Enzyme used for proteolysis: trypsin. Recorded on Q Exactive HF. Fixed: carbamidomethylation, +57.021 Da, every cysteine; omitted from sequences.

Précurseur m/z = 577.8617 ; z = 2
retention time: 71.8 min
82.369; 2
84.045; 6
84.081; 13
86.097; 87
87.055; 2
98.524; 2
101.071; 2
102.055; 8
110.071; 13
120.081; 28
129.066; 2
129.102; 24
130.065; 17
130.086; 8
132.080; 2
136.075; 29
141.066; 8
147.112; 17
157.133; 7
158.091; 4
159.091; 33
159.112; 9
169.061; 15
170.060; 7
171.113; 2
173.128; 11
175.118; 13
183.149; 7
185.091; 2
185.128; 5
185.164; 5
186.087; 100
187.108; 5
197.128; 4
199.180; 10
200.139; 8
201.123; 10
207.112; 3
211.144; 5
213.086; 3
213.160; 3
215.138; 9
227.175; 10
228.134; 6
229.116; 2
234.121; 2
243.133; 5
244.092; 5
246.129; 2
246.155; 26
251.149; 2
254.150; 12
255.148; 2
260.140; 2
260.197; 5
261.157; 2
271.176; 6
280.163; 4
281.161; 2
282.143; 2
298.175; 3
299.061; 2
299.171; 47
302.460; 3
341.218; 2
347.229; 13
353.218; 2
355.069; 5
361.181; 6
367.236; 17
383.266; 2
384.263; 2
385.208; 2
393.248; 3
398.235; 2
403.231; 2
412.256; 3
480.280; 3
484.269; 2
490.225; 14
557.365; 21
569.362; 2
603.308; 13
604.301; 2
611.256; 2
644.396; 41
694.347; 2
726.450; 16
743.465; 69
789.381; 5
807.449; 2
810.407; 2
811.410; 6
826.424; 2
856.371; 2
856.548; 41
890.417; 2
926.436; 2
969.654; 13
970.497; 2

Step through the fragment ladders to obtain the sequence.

Precursor neutral mass is 1153.709 Da (m/z 577.8617, charge state 2+).

Reading from the C-terminal end, the y series starts at water plus a proton (19.018):
y1 147.112: +128.094 = K
y2 260.197: +113.085 = L/I
y3 347.229: +87.032 = S
y5 557.365: +210.136 = a gap that fits L/I + P (order open)
y6 644.396: +87.031 = S
y7 743.465: +99.069 = V
y8 856.548: +113.083 = L/I
Between the last y ion and the whole peptide (MH+): 298.17 = an open gap

With a proton (1.007) as the starting point, the b ladder from the N-terminus reads:
b2 186.087: +185.080 = a gap that fits A + N, or G + Q (order open)
b3 299.171: +113.084 = L/I
b4 412.256: +113.085 = L/I

What the steps support is {185.080}LLVS{210.136}SLK; they leave the rest open. Any L could be I.

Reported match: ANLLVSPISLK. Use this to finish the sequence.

185.080 Da is AN, whose residues add up to 185.080.
210.136 Da is PI, whose residues add up to 210.137.
Peptide mass: 1153.707 Da (calculated).

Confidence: 0.99
Peaks accounted for:
mz,ion
186.087,b2+
86.097,L/I immonium
743.465,y7+
299.171,b3+
644.396,y6+
856.548,y8+
129.102,y1-H2O+
557.365,y5+
147.112,y1+
169.061,b2-NH3+
84.081,K-NH3 immonium
347.229,y3+
173.128,internal-IS-CO
199.180,internal-LL-CO
227.175,internal-LL
201.123,internal-IS
159.112,internal-VS-CO
130.086,y1-NH3+
200.139,internal-NL-CO
183.149,internal-PI-CO
271.176,a3+
228.134,internal-NL
211.144,internal-PI
260.197,y2+
185.164,internal-LV-CO
187.108,internal-VS
158.091,a2+
280.163,internal-SPI-H2O
213.160,internal-LV
298.175,internal-SPI
412.256,b4+
385.208,internal-SPIS
185.091,internal-SP
87.055,N immonium
281.161,b3-H2O+
384.263,a4+
341.218,internal-NLL
282.143,b3-NH3+